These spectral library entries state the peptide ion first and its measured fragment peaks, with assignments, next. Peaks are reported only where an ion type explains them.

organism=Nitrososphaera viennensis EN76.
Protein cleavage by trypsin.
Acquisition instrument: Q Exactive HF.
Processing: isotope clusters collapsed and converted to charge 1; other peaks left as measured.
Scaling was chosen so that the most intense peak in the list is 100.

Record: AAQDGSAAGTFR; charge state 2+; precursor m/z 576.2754
- peak 84.045 I=14 imm. Q-17
- peak 101.071 I=65 imm. Q
- peak 115.087 I=29 a2
- peak 143.082 I=33 b2
- peak 175.119 I=9 y1
- peak 200.103 I=10 internal AQ
- peak 244.093 I=21 internal QD
- peak 315.130 I=14 internal AQD
- peak 480.257 I=36 y4
- peak 551.294 I=41 y5
- peak 622.331 I=33 y6
- peak 709.363 I=21 y7
- peak 766.384 I=55 y8
- peak 863.396 I=12 y9-18
- peak 881.411 I=100 y9
- peak 991.460 I=65 y10-18
- peak 992.443 I=20 y10-17
- peak 1009.469 I=12 y10
Confidence: high, 99%